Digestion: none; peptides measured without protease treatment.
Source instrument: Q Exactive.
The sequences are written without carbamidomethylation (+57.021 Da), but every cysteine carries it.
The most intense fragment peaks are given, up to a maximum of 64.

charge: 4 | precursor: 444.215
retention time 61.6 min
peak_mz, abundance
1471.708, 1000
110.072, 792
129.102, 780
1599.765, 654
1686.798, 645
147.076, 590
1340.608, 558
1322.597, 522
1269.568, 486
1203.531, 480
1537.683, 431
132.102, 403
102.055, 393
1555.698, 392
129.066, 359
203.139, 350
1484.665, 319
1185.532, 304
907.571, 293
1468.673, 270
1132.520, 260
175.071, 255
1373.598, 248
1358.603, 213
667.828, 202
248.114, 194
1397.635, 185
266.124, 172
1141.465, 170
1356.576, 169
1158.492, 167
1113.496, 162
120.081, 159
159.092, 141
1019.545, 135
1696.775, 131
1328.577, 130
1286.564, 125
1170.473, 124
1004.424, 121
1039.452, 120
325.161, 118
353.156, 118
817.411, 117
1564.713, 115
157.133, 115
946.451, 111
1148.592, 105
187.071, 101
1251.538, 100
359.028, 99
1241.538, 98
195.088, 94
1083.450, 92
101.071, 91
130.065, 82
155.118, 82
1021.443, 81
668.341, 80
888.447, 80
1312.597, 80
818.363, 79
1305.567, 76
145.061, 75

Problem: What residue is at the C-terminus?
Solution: L/I, that is, leucine or isoleucine.

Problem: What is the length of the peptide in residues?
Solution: Residues: 17.

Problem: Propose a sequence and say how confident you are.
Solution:
#1 SSGAHGEEGSARMWKAL	almost certain

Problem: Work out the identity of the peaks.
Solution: y1 = 132.102, y2 = 203.139, y9 = 1019.545, y10 = 1148.592, y12^2 = 667.828, y13 = 1471.708, y15 = 1599.765, y16 = 1686.798, b2 = 175.071, a2 = 147.076, internal-GAH = 266.124, internal-SGAH = 353.156, immonium E = 102.055, immonium H = 110.072, immonium W = 159.092